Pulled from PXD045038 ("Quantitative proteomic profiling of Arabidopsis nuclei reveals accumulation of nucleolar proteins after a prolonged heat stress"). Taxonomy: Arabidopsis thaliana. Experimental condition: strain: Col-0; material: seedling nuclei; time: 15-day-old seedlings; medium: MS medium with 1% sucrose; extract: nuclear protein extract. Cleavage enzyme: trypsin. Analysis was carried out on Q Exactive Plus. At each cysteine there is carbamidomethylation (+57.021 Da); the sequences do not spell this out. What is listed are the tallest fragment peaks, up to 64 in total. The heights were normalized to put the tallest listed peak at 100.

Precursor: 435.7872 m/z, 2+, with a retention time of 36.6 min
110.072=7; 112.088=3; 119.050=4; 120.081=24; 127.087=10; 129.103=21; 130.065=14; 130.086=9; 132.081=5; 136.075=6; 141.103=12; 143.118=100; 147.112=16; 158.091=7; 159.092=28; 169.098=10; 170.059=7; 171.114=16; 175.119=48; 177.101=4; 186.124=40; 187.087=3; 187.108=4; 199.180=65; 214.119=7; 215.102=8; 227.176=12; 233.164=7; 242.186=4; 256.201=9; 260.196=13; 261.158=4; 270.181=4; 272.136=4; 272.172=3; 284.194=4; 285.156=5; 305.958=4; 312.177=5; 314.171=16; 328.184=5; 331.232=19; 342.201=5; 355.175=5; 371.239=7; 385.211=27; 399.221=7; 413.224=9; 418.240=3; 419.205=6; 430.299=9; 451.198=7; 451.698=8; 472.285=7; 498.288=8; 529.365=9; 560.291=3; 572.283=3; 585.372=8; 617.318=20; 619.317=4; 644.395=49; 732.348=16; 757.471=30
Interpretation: LLDVVAIK (less likely, 30%) / ILDVVALK (less likely, 30%) / LLDVVALK (less likely, 30%)
What each peak is for the first candidate: 129.103: y1-H2O, 130.086: y1-NH3, 147.112: y1, 199.180: a2, 227.176: b2, 242.186: y2-H2O, 260.196: y2, 270.181: int VVA, 284.194: int VAI, 314.171: int DVV, 328.184: int LDV, 331.232: y3, 342.201: b3, 430.299: y4, 529.365: y5, 644.395: y6, 757.471: y7